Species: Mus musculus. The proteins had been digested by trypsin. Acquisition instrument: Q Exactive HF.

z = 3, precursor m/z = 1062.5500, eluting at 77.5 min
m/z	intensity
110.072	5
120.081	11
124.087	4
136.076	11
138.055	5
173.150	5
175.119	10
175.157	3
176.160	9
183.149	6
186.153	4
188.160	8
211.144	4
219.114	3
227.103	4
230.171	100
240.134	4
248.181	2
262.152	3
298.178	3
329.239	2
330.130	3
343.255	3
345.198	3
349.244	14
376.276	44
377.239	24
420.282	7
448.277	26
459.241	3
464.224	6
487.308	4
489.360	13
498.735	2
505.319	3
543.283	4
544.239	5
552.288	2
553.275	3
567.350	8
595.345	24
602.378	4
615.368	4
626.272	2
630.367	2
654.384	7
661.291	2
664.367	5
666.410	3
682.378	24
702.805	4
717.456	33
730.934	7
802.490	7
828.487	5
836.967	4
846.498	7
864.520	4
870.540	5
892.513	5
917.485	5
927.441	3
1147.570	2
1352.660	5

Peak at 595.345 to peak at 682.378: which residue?
The gap is 87.033, which matches serine (S), residue mass 87.032.

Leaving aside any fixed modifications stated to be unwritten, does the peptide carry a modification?
Yes, the peptide carries a TMT 6/10/11-plex tag on the N-terminus, a TMT 6/10/11-plex tag on K16 and a TMT 6/10/11-plex tag on K21.

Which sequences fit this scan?
#1 [TMT6plex]-FAFSPLSEEDEEDEQK[TMT6plex]EPMLK[TMT6plex]	0.99

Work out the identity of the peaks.
376.276 [y1 +K[TMT6plex]]; 489.360 [y2 +L]; 717.456 [y4 +PM]; 846.498 [y5 +E]; 602.378 [y6(2+) +K[TMT6plex]]; 666.410 [y7(2+) +Q]; 730.934 [y8(2+) +E]; 917.485 [y11(2+) +EED]; 1147.570 [y15(2+)]; 377.239 [b1 +[TMT6plex]-F]; 448.277 [b2 +A]; 595.345 [b3 +F]; 682.378 [b4 +S]; 892.513 [b6 +PL]; 1352.660 [b10]; 828.487 [y5-18]; 664.367 [b4-18]; 349.244 [a1]; 420.282 [a2]; 567.350 [a3]; 654.384 [a4]; 864.520 [a6]; 183.149 [internal PL-28]; 211.144 [internal PL]; 219.114 [internal AF]; 227.103 [internal EP]; 298.178 [internal SPL]; 487.308 [internal K[TMT6plex]E]; 615.368 [internal EQK[TMT6plex]]; 120.081 [Imm-F]; 230.171 [cleaved tag]

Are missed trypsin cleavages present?
1 skipped, after K16.

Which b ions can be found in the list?
b1, b2, b3, b4, b6 and b10.

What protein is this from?
Transmembrane protein 87A (Tmem87a, Q8BXN9), residues 469 to 489.